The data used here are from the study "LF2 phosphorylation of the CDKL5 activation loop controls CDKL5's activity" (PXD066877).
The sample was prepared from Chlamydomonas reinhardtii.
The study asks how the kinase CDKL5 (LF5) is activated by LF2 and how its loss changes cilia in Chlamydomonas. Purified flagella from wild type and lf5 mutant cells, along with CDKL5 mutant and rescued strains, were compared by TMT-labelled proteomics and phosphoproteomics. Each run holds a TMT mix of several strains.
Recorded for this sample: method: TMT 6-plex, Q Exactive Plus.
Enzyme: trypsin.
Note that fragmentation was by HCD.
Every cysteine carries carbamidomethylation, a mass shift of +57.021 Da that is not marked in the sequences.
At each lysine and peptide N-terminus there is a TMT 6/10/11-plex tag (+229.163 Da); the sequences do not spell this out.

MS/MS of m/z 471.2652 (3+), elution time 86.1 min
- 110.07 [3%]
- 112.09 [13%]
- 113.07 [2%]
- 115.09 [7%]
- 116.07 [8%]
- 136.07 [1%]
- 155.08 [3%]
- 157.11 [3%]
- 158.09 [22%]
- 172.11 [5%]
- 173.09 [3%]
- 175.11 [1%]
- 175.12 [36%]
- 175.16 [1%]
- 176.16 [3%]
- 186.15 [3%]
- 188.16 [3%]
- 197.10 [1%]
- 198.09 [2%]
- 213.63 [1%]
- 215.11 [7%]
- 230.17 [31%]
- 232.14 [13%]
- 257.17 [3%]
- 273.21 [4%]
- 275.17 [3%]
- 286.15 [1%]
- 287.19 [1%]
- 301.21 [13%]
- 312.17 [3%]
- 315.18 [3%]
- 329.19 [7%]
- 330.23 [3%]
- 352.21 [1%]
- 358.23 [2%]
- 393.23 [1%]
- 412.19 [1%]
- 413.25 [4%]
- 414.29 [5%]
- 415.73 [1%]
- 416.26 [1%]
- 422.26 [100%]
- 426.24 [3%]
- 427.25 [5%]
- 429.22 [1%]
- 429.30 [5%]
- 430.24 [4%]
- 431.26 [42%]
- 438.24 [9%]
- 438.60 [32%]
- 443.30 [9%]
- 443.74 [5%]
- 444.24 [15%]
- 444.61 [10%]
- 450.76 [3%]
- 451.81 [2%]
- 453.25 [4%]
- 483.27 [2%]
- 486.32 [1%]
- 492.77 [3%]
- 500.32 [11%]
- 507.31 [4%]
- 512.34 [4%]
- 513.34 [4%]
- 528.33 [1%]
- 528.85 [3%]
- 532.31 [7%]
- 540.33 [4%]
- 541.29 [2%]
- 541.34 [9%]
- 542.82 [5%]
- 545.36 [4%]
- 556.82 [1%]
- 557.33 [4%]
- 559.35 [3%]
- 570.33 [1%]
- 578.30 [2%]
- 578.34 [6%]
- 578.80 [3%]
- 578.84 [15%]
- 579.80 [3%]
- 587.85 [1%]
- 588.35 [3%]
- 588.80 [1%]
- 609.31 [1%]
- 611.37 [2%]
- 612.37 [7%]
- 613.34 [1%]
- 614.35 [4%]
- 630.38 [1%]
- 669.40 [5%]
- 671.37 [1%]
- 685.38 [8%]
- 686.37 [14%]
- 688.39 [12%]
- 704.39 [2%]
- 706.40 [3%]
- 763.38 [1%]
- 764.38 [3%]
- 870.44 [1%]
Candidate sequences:
1. ALGGKNT[Phospho]GR - 0.99
PTMs: phosphorylation on T7
Theoretical neutral mass: 1410.7750 Da
Precursor mass error: -0.9 ppm
Matched intensity: 47%
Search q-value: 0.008
From protein: Tektin (CHLREDRAFT_24358, A8J8F6)
Residues: 18-26
Neutral mass: 1410.774 Da
Assigned peaks: 112.09 imm. R-NH3, 157.11 y1-H2O, 158.09 y1-NH3, 175.12 y1, 215.11 y2-NH3, 230.17 whole tag, 232.14 y2, 273.21 a1, 301.21 b1, 315.18 y3-H3PO4, 414.29 b2, 422.26 y6-H3PO4++, 429.22 y4-H3PO4, 438.60 prec-H3PO4+++, 443.30 b5++, 450.76 y7-H3PO4++, 500.32 b6++, 507.31 y8-H3PO4++, 528.33 b4